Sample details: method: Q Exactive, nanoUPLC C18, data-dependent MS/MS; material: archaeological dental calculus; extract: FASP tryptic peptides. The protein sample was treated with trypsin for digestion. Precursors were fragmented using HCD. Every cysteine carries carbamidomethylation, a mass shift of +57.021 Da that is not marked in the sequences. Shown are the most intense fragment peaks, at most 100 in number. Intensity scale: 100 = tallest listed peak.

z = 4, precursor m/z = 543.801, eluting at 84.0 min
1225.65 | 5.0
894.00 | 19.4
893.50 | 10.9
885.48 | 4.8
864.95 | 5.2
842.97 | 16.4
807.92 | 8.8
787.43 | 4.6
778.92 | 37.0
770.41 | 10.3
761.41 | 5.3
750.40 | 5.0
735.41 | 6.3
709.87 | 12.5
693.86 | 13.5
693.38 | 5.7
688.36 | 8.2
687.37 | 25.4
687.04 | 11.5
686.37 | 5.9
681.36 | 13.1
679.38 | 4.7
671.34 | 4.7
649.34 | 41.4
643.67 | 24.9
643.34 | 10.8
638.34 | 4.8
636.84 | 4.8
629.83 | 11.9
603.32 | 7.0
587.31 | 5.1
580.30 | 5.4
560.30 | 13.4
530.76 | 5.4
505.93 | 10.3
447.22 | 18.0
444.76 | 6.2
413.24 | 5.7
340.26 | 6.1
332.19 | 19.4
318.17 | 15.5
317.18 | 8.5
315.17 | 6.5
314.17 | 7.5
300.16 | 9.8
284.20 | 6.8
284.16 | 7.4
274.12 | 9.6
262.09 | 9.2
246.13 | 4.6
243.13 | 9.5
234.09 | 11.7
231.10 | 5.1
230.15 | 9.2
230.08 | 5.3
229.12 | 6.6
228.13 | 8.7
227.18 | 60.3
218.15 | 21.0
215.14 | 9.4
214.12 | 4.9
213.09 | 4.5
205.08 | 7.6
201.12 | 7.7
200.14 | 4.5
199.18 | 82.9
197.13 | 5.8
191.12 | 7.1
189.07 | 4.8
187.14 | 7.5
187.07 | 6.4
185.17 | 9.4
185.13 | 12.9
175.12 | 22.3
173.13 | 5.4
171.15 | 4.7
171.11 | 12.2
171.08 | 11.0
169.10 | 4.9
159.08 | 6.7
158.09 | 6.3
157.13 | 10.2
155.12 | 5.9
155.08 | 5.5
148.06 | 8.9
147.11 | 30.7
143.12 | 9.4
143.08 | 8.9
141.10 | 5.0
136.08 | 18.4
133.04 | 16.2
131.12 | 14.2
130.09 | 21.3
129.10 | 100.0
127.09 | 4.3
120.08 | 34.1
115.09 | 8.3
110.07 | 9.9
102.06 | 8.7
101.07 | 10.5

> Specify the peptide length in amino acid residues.
19 residues long.

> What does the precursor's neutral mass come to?
2171.175 Da [(m/z − 1.00728) × 4].

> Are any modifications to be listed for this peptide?
None to report.

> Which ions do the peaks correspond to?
[(147.11, "y1"), (218.15, "y2"), (332.19, "y3"), (447.22, "y4"), (560.30, "y5"), (688.36, "y6"), (787.43, "y7"), (735.41, "y13 2+"), (778.92, "y14 2+"), (842.97, "y15 2+"), (893.50, "y16 2+"), (649.34, "y17 3+"), (687.04, "y18 3+"), (227.18, "b2"), (587.31, "b10 2+"), (693.38, "b12 2+"), (129.10, "y1-H2O"), (130.09, "y1-NH3"), (200.14, "y2-H2O"), (201.12, "y2-NH3"), (315.17, "y3-NH3"), (671.34, "y6-NH3"), (199.18, "a2"), (317.18, "int(TKS)"), (101.07, "imm Q"), (102.06, "imm E"), (133.04, "imm C(cam)"), (687.37, "y18 3+ M+1"), (894.00, "y16 2+ M+1")]

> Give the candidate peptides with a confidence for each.
ILCTKSENARLVVQIDNAK (0.99)

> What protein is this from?
Keratin, type I cuticular Ha1 (KRT31, Q15323), residues 117 to 135.

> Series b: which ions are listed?
b2, b10 and b12.